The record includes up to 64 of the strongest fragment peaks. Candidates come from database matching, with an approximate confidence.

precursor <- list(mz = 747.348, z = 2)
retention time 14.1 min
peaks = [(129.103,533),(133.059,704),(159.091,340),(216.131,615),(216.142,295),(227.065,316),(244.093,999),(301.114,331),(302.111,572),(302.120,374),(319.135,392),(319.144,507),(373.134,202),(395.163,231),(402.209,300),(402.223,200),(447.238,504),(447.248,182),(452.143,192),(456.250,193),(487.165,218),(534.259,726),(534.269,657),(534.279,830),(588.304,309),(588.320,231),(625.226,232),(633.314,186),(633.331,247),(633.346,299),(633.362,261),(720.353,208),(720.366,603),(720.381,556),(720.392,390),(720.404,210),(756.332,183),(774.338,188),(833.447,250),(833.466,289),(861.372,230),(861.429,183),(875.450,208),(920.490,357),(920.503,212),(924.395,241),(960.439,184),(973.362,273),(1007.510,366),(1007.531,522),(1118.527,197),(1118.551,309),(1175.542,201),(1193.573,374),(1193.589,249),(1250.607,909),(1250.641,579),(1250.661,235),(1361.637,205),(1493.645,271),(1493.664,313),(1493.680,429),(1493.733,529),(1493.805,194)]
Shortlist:
1) DQGGESSLSVSKWN: confident
Modified residues: none; Molecular formula: C62H96N18O25; Theoretical neutral mass: 1492.6794 Da; Matched intensity: 43%; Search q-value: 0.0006; Taxon: Homo sapiens; Observed mass: 1492.681 Da
Peak labels:
| m/z | ion |
|---|---|
| 133.059 | y1 |
| 159.091 | immonium W |
| 227.065 | b2-NH3 |
| 244.093 | b2 |
| 301.114 | b3 |
| 302.111 | y2-NH3 |
| 319.144 | y2 |
| 447.238 | y3 |
| 534.269 | y4 |
| 633.331 | y5 |
| 720.366 | y6 |
| 774.338 | b8 |
| 833.447 | y7 |
| 861.372 | b9 |
| 920.490 | y8 |
| 960.439 | b10 |
| 1007.510 | y9 |
| 1118.551 | y10-H2O |
| 1175.542 | b12 |
| 1193.573 | y11 |
| 1250.607 | y12 |
| 1361.637 | b13 |
| 1493.680 | parent |

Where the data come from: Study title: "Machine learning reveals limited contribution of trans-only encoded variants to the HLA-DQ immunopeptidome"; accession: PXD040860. Sampled organism(s): Homo sapiens. Experimental condition: run type: fraction series; strain: IHW09090; material: HLA-homozygous B lymphoblastoid cells; medium: RPMI with 15% fetal bovine serum and sodium pyruvate; extract: HLA-DQ-bound peptides (SPVL3 antibody affinity eluate); fraction: RP-HPLC fraction 19. Undigested sample; no protease applied. The mass spectrometer was TripleTOF 5600.